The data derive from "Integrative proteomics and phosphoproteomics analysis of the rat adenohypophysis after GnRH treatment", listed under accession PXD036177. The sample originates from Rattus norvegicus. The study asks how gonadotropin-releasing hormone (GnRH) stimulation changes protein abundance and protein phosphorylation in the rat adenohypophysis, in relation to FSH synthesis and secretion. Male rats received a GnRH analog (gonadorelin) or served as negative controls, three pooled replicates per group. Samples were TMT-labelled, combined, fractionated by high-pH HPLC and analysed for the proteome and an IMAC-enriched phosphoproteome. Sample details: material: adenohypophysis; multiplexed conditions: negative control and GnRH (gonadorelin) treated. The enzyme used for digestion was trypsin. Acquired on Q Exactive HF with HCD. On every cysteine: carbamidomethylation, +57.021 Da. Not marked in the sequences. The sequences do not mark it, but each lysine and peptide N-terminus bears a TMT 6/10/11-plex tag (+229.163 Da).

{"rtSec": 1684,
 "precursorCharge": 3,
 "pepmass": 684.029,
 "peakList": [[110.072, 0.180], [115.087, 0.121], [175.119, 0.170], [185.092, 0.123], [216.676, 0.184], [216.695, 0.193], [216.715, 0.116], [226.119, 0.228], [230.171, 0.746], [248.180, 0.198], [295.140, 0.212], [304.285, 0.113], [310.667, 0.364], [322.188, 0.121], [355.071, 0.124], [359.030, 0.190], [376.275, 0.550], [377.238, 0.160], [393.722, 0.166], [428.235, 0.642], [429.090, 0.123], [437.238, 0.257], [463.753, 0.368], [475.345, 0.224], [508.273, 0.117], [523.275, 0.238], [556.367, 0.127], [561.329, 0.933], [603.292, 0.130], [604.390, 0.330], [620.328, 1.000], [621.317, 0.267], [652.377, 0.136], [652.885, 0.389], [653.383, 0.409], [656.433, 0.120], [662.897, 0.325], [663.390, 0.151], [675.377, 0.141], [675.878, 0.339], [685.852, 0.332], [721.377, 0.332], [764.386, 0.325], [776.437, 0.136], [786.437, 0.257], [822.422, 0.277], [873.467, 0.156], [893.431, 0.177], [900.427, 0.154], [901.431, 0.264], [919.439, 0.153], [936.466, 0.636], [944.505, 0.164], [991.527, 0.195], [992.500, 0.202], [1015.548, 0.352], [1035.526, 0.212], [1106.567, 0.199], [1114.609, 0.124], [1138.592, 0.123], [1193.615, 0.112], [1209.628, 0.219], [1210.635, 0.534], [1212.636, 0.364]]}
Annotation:
175.119: y1 +R
523.275: y4 +PHN
620.328: y5 +P
310.667: y5^2
721.377: y6 +T
822.422: y7 +T
936.466: y8 +N
1035.526: y9 +V
1106.567: y10 +A
561.329: b3 +LSM
786.437: b5 +PQ
873.467: b6 +S
944.505: b7 +A
1015.548: b8 +A
1114.609: b9 +V
603.292: y5-NH3
919.439: y8-NH3
1210.635: b10-H2O
110.072: Imm-H
230.171: whole tag
Hits:
1) LSMPQSAAVNTTPPHNR (99%)
Modified residues: only the fixed ones | Chemical formula: C84[13C]4H145N26[15N]O27S | Calculated mass: 2049.0628 Da | Explained intensity: 42% | Backbone bonds with an ion: 11 of 16 | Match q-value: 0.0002 | Source protein: Ral GTPase-activating protein subunit beta (Ralgapb, P86410) | Position in protein: 368-384 | Organism: Rattus norvegicus | Neutral mass: 2049.065 Da